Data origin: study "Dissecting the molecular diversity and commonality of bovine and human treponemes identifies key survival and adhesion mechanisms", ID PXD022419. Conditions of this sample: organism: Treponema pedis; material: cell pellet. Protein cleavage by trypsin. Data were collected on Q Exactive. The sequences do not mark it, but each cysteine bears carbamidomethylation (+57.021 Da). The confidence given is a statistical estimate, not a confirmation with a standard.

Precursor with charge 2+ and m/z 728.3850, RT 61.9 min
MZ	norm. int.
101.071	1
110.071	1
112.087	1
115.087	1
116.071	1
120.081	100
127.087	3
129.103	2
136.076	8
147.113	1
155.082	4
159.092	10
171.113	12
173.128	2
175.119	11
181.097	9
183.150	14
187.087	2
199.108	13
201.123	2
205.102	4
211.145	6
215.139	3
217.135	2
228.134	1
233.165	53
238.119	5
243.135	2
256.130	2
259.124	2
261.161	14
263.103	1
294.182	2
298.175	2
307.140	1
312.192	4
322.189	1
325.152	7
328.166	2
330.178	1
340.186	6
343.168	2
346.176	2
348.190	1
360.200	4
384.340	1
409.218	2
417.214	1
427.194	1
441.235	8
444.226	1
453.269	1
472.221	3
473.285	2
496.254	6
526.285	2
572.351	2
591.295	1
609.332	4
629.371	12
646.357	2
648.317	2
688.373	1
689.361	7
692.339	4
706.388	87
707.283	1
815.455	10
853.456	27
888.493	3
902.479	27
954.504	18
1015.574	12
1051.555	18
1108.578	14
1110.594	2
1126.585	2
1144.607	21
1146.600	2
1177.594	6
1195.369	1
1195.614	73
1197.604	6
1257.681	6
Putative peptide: FLSGPTFPLSSFR
Confidence: 0.99
Elemental formula: C70H102N16O18
Monoisotopic mass: 1454.7558 Da
Precursor mass error: -0.2 ppm
Matched intensity: 68%
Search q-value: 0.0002
Observed mass: 1454.755 Da
Stretches of unproven order: F1-L2
Fragment assignments: 120.081 [Imm-F] | 706.388 [y6] | 1195.614 [y11] | 233.165 [a2] | 853.456 [y7] | 954.504 [y8] | 1051.555 [y9] | 1108.578 [y10] | 183.150 [PL-CO internal] | 261.161 [b2] | 175.119 [y1] | 689.361 [y6-NH3] | 211.145 [PL internal] | 1177.594 [y11-H2O] | 496.254 [y4] | 238.119 [GPT-H2O internal] | 609.332 [y5] | 155.082 [GP internal] | 127.087 [GP-CO internal] | 328.166 [PTF-H2O internal] | 201.123 [LS internal] | 298.175 [PLS internal] | 256.130 [GPT internal] | 526.285 [y9 2+] | 173.128 [LS-CO internal] | 409.218 [y3] | 346.176 [PTF internal] | 688.373 [y6-H2O] | 348.190 [b3] | 322.189 [y2] | 112.087 [Imm-R-NH3] | 330.178 [b3-H2O]
Likely also present: TPIELSWGVLGAGR (2+, m/z 728.40): 199.108 [b2] | 312.192 [b3] | 360.200 [y4] | 441.235 [b4] | 473.285 [y5] | 572.351 [y6] | 629.371 [y7] | 815.455 [y8] | 902.479 [y9] | 1015.574 [y10] | 1144.607 [y11]